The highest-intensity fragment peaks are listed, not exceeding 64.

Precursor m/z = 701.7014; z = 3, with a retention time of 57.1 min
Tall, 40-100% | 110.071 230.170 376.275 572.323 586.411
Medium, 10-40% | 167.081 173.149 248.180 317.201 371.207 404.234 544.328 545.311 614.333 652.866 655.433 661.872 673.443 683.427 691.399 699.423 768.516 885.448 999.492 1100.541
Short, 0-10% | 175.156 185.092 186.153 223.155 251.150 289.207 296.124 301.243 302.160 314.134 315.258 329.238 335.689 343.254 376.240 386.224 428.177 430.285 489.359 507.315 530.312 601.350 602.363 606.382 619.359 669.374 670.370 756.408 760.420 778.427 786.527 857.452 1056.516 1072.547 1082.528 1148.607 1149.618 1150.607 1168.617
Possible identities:
  [+229.1629]-SSPAPSENTHIS[+79.9663]PLK[+229.1629] (strong)
  [+229.1629]-SSPAPSENT[+79.9663]HISPLK[+229.1629] (very weak)
Explained intensity: 64%
Bonds covered: 11 of 14
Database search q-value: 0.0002
Species: Homo sapiens
Ion assignments for the first candidate: 110.071 imm(H), 167.081 int SP-H2O, 185.092 int SP, 223.155 int HI-CO, 230.170 cleaved tag, 251.150 int HI, 289.207 a1, 296.124 int PSE-H2O, 314.134 int PSE, 317.201 b1, 376.240 a2, 376.275 y1, 386.224 b2-H2O, 404.234 b2, 428.177 int PSEN, 489.359 y2, 544.328 a4, 572.323 b4, 586.411 y3, 655.433 y4-H3PO4, 669.374 b5, 756.408 b6, 768.516 y5-H3PO4, 857.452 a7, 885.448 b7, 999.492 b8, 1072.547 a9, 1082.528 b9-H2O, 1100.541 b9

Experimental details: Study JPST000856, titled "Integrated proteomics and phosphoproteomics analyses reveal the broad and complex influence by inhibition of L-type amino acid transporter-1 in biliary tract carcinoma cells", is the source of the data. The sample analysed here came from Homo sapiens. Cleavage enzyme: trypsin. The mass spectrometer was Q Exactive.